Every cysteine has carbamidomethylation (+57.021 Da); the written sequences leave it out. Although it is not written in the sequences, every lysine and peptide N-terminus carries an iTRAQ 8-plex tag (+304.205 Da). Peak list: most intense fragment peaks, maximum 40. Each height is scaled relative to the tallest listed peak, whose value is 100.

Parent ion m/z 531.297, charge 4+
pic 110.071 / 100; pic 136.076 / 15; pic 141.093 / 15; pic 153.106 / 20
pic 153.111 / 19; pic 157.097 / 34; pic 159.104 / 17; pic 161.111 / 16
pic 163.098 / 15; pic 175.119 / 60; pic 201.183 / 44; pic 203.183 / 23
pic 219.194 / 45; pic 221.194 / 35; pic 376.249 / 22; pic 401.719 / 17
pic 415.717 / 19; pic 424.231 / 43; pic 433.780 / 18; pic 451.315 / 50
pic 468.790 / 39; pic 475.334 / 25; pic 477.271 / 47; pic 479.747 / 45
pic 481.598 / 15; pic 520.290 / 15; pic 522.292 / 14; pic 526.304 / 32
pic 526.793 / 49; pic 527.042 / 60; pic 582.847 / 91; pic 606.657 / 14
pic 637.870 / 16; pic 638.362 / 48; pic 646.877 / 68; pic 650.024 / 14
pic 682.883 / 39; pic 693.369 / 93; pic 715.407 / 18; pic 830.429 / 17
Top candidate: ATTDHQLDKLTDR
Certainty: very high, 99%
Modifications: only the fixed ones
Calculated monoisotopic mass: 2121.1640 Da
Matched intensity: 61%
Backbone bonds with an ion: 7 of 12
Fragment assignments:
y1 175.119
y5^2 468.790
y6^2 526.304
y7^2 582.847
y8^2 646.877
y9^2 715.407
y9^3 477.271
b1 376.249
b4 693.369
b5 830.429
b5^2 415.717
b6^2 479.747
b12^3 650.024
y8-H2O^2 637.870
y8-NH3^2 638.362
parent-H2O^4 526.793
parent-NH3^4 527.042
imm(H) 110.071

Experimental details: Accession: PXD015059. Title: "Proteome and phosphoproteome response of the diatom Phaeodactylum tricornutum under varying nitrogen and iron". The sample under study is from Phaeodactylum tricornutum. Sample details: material: cells; fraction: fraction 2. Instrument used: LTQ Orbitrap Velos.